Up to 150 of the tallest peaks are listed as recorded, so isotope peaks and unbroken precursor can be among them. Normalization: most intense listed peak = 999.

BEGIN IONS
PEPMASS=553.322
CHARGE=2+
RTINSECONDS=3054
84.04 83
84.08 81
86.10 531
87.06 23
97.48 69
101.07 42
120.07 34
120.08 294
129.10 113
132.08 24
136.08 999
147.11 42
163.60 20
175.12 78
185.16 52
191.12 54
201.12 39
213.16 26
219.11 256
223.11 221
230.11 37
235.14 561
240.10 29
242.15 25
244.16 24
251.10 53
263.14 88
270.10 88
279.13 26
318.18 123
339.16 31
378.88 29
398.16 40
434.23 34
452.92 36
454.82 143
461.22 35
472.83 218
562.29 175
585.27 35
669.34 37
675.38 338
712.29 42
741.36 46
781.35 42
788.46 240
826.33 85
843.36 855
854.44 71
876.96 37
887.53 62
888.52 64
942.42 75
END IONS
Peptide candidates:
  FAVLLQTGTR, probability 99%
Elemental formula: C50H84N14O14 | Calculated monoisotopic mass: 1104.6291 Da | Matched intensity: 33% | Cleavages seen: 6 of 9 | Neutral mass: 1104.629 Da | Stretches of unproven order: F1-A2, T7-T9
Peak annotations:
ion	m/z
y1	175.12
y4	434.23
y5	562.29
y6	675.38
y7	788.46
y8	887.53
b2	219.11
b3	318.18
a2	191.12
imm(Q-NH3)	84.04
imm(L/I)	86.10
imm(Q)	101.07
imm(F)	120.08

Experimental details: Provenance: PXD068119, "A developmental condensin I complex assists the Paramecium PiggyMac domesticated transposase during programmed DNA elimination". Species: Paramecium tetraurelia. The study asks how the Paramecium PiggyMac (Pgm) domesticated transposase and its PgmL partners are targeted during programmed DNA elimination. Proximity labelling proteomes of Pgm and PgmL4a revealed condensin I subunits, and immunoprecipitations of a developmental condensin tested its physical links to the cleavage machinery. Proteins were proteolysed with trypsin. Note that the instrument was timsTOF Pro 2.